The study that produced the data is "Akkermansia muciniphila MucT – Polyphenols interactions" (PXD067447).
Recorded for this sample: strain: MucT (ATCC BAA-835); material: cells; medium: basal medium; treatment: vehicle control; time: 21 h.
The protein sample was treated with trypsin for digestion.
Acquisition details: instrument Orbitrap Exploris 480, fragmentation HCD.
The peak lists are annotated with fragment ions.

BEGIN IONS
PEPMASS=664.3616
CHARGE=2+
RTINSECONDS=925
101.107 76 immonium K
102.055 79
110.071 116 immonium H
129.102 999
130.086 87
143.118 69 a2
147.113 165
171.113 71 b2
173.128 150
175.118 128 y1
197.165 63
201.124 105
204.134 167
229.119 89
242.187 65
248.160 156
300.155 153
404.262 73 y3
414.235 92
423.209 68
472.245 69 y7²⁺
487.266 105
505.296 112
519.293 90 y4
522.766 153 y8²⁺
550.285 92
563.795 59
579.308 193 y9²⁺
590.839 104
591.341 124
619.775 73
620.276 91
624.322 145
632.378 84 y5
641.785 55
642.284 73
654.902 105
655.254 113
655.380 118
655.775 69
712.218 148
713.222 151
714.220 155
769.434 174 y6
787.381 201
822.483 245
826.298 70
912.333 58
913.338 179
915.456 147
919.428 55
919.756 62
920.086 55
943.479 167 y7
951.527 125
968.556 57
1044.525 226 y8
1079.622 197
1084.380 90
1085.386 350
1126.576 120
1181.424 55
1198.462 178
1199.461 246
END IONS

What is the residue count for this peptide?
Residue count: 11.

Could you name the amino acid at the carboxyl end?
Arginine, R.

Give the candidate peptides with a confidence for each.
GLLTC[Propionamide]HIDTKR, high, 90%